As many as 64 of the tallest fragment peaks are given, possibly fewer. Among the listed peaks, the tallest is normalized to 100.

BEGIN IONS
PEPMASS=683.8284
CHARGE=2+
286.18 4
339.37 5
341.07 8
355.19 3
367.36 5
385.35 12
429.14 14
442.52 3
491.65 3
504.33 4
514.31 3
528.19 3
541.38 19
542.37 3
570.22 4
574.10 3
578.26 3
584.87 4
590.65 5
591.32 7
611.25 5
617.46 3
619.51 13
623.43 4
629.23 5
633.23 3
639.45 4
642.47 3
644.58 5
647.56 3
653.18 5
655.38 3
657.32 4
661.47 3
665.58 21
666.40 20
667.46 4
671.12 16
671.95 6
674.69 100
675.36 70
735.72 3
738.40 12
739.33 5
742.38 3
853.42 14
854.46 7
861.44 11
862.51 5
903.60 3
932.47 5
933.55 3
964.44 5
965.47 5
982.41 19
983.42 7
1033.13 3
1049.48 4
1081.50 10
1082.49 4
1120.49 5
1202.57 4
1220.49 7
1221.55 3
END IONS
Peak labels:
504.33: y4+
591.32: y5+ +S
738.40: y6+ +F
853.42: y7+ +D
982.41: y8+ +E
1081.50: y9+ +V
541.38: y9++
619.51: y11++ +GV
286.18: b3+ +EGV
385.35: b4+ +V
514.31: b5+ +E
629.23: b6+ +D
964.44: y8-H2O+
965.47: y8-NH3+
367.36: b4-H2O+
611.25: b6-H2O+
1202.57: b11-H2O+
674.69: precursor-H2O++
739.33: y6+ M+1
854.46: y7+ M+1
983.42: y8+ M+1
1082.49: y9+ M+1
Possible identities:
1. EGVVEDFSNKDK - 99%
Mods: none
Molecular formula: C58H91N15O23
Monoisotopic mass: 1365.6412 Da
Error: +0.7 ppm
Cleavages seen: 7 of 11

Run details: The study's record names Bathymodiolus thermophilus and Bathymodiolus azoricus. The sample: material: gill tissue. The digest was prepared with trypsin. MS2 resolution: low (0.5 m/z tolerance).